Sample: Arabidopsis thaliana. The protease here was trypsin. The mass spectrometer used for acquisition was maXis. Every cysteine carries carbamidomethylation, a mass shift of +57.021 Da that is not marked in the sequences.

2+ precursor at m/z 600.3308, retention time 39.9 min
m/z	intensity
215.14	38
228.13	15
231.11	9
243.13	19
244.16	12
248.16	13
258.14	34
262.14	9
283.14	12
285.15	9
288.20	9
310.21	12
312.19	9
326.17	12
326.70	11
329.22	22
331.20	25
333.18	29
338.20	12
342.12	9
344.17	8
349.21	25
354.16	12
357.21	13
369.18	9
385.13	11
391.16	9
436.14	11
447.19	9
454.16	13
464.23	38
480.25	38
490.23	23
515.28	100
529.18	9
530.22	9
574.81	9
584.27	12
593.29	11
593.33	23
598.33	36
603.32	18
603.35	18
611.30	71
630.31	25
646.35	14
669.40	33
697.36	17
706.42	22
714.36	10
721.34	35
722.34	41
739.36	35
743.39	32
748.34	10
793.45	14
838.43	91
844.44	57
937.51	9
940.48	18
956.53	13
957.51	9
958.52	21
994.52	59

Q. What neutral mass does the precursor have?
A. 1198.647 Da, where the mass equals 2 times (m/z − 1.00728).

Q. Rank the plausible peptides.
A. EIITLDPSSPK
Confidence: 0.99

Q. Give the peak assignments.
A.
215.14	a2
243.13	b2
244.16	y2
258.14	y5++
326.17	internal-LDP
331.20	y3
338.20	b3-H2O
369.18	internal-PSSP
515.28	y5
630.31	y6
743.39	y7
844.44	y8

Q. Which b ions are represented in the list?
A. b2.